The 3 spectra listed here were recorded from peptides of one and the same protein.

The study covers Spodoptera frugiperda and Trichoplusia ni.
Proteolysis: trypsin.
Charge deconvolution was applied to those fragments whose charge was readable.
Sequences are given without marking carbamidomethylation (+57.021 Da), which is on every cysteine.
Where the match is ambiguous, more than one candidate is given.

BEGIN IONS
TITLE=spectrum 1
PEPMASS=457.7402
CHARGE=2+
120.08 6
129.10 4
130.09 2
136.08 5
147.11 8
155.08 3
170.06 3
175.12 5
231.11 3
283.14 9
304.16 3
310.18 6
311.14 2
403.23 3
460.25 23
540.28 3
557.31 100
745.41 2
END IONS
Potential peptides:
1. [Gln->pyro-Glu]-QFVPGVER, firm, 99%
Assigned peaks: 557.31 y5 | 460.25 y4 | 120.08 imm(F) | 175.12 y1 | 304.16 y2 | 231.11 a2 | 155.08 int. PG | 403.23 y3 | 540.28 y5-17

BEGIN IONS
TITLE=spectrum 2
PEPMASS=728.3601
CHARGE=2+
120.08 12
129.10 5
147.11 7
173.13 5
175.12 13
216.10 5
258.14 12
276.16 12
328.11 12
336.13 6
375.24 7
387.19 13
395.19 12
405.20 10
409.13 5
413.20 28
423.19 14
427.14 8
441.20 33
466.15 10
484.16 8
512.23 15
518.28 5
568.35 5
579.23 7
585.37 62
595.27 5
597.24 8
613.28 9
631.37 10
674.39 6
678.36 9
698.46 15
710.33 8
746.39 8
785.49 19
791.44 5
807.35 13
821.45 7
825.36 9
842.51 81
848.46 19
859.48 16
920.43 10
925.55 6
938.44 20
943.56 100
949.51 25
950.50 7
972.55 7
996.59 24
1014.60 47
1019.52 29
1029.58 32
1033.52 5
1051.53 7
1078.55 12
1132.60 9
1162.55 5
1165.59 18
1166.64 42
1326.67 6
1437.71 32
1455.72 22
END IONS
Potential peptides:
1. ECHGILDLIEEK, firm, 99%
Assigned peaks: 1166.64 y10 | 1029.58 y9 | 1455.72 parent | 938.44 b8 | 859.48 y7 | 387.19 y3-18 | 807.35 b7-18 | 276.16 y2 | 258.14 y2-18 | 405.20 y3 | 631.37 y5 | 920.43 b8-18 | 466.15 b4-18 | 825.36 b7 | 484.16 b4 | 710.33 b6 | 597.24 b5 | 427.14 b3 | 746.39 y6 | 147.11 y1 | 1051.53 b9 | 579.23 b5-18 | 1326.67 y11 | 518.28 y4 | 1162.55 b10-18 | 129.10 y1-18 | 409.13 b3-18 | 1033.52 b9-18

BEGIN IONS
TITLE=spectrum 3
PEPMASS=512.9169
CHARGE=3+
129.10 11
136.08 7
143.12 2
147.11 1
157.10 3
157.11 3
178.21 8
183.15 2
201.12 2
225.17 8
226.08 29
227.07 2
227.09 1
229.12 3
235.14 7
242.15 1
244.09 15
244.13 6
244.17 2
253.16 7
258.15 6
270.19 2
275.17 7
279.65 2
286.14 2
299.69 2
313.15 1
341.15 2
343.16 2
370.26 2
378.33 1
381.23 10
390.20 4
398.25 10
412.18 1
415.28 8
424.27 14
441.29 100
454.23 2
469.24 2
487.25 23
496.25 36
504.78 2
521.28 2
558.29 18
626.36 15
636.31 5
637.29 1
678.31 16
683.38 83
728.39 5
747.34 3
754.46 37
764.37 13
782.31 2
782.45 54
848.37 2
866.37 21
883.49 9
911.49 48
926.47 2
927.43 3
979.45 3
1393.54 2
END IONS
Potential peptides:
1. KYQEEMGIAPDQK, firm, 99%
Assigned peaks: 487.25 y4 | 866.37 b7 | 558.29 y5 | 678.31 b5 | 129.10 y1-18 | 275.17 y2 | 136.08 imm(Y) | 244.13 y4^2 | 258.15 y2-17 | 728.39 y7 | 390.20 y3 | 979.45 b8 | 279.65 y5^2 | 848.37 b7-18 | 469.24 y4-18 | 147.11 y1

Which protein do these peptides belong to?
Elongation factor G, mitochondrial (LOC113501033, A0A7E5WAX9, Trichoplusia ni).

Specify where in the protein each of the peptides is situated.
ECHGILDLIEEK (206-217), QFVPGVER (576-583), KYQEEMGIAPDQK (729-741).

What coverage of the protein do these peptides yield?
The coverage comes to 33 of 746 residues, or 4%.